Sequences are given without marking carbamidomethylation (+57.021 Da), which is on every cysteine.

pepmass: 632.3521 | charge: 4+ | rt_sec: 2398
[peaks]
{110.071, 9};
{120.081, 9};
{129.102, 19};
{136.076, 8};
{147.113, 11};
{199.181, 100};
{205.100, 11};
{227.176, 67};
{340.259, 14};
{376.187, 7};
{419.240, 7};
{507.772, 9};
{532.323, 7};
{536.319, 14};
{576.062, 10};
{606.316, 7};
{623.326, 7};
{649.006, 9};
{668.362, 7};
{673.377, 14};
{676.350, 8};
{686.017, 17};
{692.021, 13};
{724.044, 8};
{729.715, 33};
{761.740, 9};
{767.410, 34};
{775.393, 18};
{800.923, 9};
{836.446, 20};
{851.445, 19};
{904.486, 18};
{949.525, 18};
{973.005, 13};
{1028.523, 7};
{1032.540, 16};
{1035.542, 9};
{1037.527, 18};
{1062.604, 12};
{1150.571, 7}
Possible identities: {"LLLLEDKTGAHSWILYHFNKK": "almost certain"}
Modifications: none | Molecular formula: C120H184N30O30 | Monoisotopic mass: 2525.3795 Da | Mass error: -0.1 ppm | Intensity explained: 73% | Bond coverage: 13 of 20 | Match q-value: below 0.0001 | Measured neutral mass: 2525.379 Da
Marked peaks: [(110.071, "H immonium"), (120.081, "F immonium"), (129.102, "y1-H2O"), (136.076, "Y immonium"), (147.113, "y1"), (199.181, "a2"), (227.176, "b2"), (340.259, "b3"), (536.319, "y4"), (649.006, "y16^3"), (668.362, "y10^2"), (673.377, "y5"), (692.021, "y17^3"), (729.715, "y18^3"), (767.410, "y19^3"), (800.923, "y13^2"), (836.446, "y6"), (851.445, "y14^2"), (949.525, "y7"), (973.005, "y16^2"), (1028.523, "y17-H2O^2"), (1037.527, "y17^2"), (1062.604, "y8")]
Likely interfering peptide: IDFINQTGDLK (2+, m/z 632.33): b3 376.187, y7 775.393, y9 1035.542, y10 1150.571

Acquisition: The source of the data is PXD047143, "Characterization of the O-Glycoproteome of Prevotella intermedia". The specimen is from Prevotella intermedia ATCC 25611 = DSM 20706. Conditions of this sample: strain: ATCC 25611. Proteins were subjected to digestion with trypsin. Acquisition instrument: Orbitrap Fusion Lumos.